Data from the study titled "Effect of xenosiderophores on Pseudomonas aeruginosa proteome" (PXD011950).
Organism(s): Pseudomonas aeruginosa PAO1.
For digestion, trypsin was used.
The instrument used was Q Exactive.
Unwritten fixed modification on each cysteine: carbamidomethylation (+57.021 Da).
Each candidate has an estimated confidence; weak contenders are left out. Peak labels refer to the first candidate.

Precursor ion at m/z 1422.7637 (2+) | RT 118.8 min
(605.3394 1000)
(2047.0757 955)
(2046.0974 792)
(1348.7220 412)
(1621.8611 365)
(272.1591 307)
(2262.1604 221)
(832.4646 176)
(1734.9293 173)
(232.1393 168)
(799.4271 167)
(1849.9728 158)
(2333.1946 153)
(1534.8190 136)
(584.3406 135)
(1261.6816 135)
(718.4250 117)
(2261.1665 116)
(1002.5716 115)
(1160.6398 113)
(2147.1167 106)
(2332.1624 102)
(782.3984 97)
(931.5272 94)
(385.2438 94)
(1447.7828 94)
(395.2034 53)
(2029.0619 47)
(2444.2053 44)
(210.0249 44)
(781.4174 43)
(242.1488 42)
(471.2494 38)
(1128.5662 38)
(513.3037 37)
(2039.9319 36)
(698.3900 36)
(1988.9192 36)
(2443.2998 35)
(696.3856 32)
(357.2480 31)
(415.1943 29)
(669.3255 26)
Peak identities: y2 = 232.14, y3 = 395.20, y5 = 605.34, y6 = 718.43, y7 = 832.46, y8 = 931.53, y9 = 1002.57, y11 = 1160.64, y12 = 1261.68, y13 = 1348.72, y14 = 1447.78, y15 = 1534.82, y16 = 1621.86, y17 = 1734.93, y18 = 1849.97, y20 = 2046.10, y21 = 2147.12, y22 = 2261.17, b3 = 272.16, b4 = 385.24, b5 = 513.30, b6 = 584.34, b7 = 698.39, b8 = 799.43, y20-17 = 2029.06, b8-18 = 781.42, b8-17 = 782.40, a4 = 357.25, internal-IQ = 242.15, internal-QANT = 415.19, y22 iso1 = 2262.16
Candidates:
1) SALIQANTPVDISSVSTGTAVNIPLYGR: confident
Calculated monoisotopic mass: 2843.5029 Da | Protein match: Spore coat protein U/FanG domain-containing protein (PA4648, Q9HVE4) | Residues: 129-156 | Organism: Pseudomonas aeruginosa | Neutral mass: 2843.513 Da